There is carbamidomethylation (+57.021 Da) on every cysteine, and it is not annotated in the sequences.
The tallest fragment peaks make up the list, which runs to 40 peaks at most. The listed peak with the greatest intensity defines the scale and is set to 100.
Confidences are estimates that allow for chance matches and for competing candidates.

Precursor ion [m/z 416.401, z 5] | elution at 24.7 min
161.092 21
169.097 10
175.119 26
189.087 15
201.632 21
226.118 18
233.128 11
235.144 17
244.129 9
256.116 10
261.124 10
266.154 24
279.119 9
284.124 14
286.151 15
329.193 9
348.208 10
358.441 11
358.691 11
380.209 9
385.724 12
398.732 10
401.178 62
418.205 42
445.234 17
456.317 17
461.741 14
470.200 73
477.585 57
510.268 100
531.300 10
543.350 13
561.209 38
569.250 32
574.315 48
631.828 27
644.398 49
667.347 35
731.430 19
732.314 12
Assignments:
y1 +R 175.119
y3²⁺ +AR 201.632
y4 +E 531.300
y4²⁺ 266.154
y6²⁺ +ID 380.209
y7²⁺ +Y 461.741
y8²⁺ +P 510.268
y9²⁺ +K 574.315
y10²⁺ +D 631.828
y11²⁺ +A 667.347
y11³⁺ 445.234
y12³⁺ +P 477.585
b2 +RE 286.151
b3 +D 401.178
b4 +C 561.209
internal PA 169.097
internal PY-CO 233.128
internal DK 244.129
internal PY 261.124
internal PAD 284.124
Candidate: REDCSPADKPYIDEARR (confidence 99%)
Modified residues: only the fixed ones
Calculated mass: 2076.9647 Da
Share of listed intensity explained: 58%
Bond coverage: 13 of 16
Source protein: Carboxymethylenebutenolidase homolog (CMBL, Q96DG6)
Species: Homo sapiens
Order not fixed by the main ion series: R1-E2, I12-D13, A15-R16

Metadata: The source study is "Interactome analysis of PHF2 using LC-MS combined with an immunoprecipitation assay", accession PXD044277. Sample from Homo sapiens. Recorded for this sample: strain: HepG2; material: cells; genotype: overexpression of Flag/SBP-tagged PHF2; extract: anti-Flag affinity pull-down; treatment: bait: Flag/SBP-PHF2. Enzymatic digestion was performed using trypsin. For these measurements the instrument was Q Exactive and fragmentation was done by HCD.